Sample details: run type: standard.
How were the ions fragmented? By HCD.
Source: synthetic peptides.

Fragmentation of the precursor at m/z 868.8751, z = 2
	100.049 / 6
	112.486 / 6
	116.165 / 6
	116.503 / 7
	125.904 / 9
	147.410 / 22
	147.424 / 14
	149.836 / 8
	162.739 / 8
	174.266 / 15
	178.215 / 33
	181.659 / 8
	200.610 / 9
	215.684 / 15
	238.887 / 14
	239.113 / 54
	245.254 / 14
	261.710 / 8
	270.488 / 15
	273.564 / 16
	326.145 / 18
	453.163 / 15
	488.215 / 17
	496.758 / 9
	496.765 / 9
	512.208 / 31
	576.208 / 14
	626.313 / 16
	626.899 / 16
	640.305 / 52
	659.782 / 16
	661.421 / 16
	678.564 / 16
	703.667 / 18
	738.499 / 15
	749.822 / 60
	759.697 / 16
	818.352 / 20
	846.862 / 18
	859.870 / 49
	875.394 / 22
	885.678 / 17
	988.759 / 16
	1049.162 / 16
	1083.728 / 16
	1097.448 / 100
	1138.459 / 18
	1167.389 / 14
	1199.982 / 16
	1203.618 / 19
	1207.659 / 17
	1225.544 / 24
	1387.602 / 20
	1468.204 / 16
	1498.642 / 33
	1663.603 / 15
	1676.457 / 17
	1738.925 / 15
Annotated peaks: y9 at 1097.448, y10 at 1225.544, y13 at 1498.642, y13^2 at 749.822, y14^2 at 818.352, b2 at 239.113, b3 at 326.145, b5 at 512.208, b6 at 640.305, p-H2O^2 at 859.870
Putative IDs: {"THSGEKPYVC(+57.02)GEC(+57.02)GR": "90%"}
Mods: carbamidomethylation on C10 and carbamidomethylation on C13
Molecular formula: C70H109N23O25S2
Calculated mass: 1735.7406 Da
Error: -2.9 ppm
Share of listed intensity explained: 39%